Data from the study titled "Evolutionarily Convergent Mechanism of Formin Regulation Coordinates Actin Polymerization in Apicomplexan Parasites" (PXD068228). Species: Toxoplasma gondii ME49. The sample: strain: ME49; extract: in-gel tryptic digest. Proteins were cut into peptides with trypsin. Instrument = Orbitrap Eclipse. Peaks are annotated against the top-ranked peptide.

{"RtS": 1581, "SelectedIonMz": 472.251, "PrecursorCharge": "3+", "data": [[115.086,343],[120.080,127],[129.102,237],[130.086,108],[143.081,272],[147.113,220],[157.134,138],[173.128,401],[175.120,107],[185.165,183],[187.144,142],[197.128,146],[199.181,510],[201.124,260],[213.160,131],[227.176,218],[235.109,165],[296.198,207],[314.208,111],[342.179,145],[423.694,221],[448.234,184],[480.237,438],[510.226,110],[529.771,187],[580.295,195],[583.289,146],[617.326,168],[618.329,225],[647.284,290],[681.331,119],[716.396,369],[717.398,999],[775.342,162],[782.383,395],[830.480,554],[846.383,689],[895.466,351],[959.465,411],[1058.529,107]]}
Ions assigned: 147.113 y(1) +K; 510.226 y(4) +M(ox)SE; 647.284 y(5) +H; 775.342 y(6) +Q; 846.383 y(7) +A; 423.694 y(7) 2+; 959.465 y(8) +I; 480.237 y(8) 2+; 1058.529 y(9) +V; 529.771 y(9) 2+; 580.295 y(10) 2+ +T; 143.081 b(2) +AA; 129.102 y(1)-H2O; 130.086 y(1)-NH3; 583.289 y(5)-CH4SO; 782.383 y(7)-CH4SO; 895.466 y(8)-CH4SO; 448.234 y(8)-CH4SO 2+; 115.086 a(2); 296.198 LTV-H2O internal; 314.208 LTV internal
Potential peptides: {"AALTVIAQHM(ox)SEK": "99%"}
PTMs: oxidation on M10
Monoisotopic mass: 1413.7286 Da
Explained intensity: 51%
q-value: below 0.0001
Protein: Calcium-dependent protein kinase 1 (CDPK2A, S8F5F3)